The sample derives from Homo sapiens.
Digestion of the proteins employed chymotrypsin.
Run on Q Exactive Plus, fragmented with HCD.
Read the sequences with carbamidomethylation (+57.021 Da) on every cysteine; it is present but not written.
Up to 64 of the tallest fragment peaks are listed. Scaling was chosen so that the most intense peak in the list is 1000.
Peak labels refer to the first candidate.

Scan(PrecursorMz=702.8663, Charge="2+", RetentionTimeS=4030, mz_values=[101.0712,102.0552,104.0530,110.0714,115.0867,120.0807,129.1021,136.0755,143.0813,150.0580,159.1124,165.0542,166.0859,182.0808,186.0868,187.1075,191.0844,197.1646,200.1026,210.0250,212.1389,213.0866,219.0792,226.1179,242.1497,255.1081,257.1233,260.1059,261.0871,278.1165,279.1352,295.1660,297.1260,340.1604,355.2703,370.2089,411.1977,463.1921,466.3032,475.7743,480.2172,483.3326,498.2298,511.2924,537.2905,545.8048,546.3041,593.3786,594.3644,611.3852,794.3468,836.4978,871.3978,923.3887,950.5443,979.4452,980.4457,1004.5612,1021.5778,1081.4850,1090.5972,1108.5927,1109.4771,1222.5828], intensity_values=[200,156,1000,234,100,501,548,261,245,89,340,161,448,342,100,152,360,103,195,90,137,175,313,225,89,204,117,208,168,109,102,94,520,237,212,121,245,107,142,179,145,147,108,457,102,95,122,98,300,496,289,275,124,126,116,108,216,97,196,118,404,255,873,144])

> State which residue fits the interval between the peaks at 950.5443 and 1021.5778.
Gap of 71.0335 observed, consistent with residue mass 71.0371 for alanine (A).

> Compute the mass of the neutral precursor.
(m/z − 1.00728) × 2 = 1403.718 Da.

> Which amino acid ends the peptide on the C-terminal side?
Phenylalanine, written F.

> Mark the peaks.
y1 +F = 166.09, y2 +M = 297.13, y7 = 794.35, b3 +KLI = 355.27, b4 +Q = 483.33, b5 +Q = 611.39, b7 +PQ = 836.50, b8 +N = 950.54, b8(2+) = 475.77, b9 +A = 1021.58, b9(2+) = 511.29, b4-NH3 = 466.30, b5-H2O = 593.38, b5-NH3 = 594.36, b10-H2O = 1090.60, b10-H2O(2+) = 545.80, internal NA = 186.09, internal SM-CO = 191.08, internal SM = 219.08, internal QP = 226.12, internal IQ = 242.15, internal QQ = 257.12, internal PQN = 340.16, internal IQQ = 370.21, internal PQNA = 411.20, internal PQNAS = 498.23, imm. Q = 101.07, imm. M = 104.05, imm. F = 120.08, b10-H2O(2+)+i = 546.30

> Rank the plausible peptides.
KLIQQPQNASMF
How sure: firm, 99%

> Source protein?
4-aminobutyrate aminotransferase, mitochondrial (ABAT, P80404), residues 114 to 125.

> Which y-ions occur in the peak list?
y1, y2 and y7.

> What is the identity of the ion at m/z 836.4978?
The ion b7 gives the peak at m/z 836.4978; it corresponds to the first 7 residues (KLIQQPQ), charge 1+.

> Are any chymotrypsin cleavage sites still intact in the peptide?
1, after L2.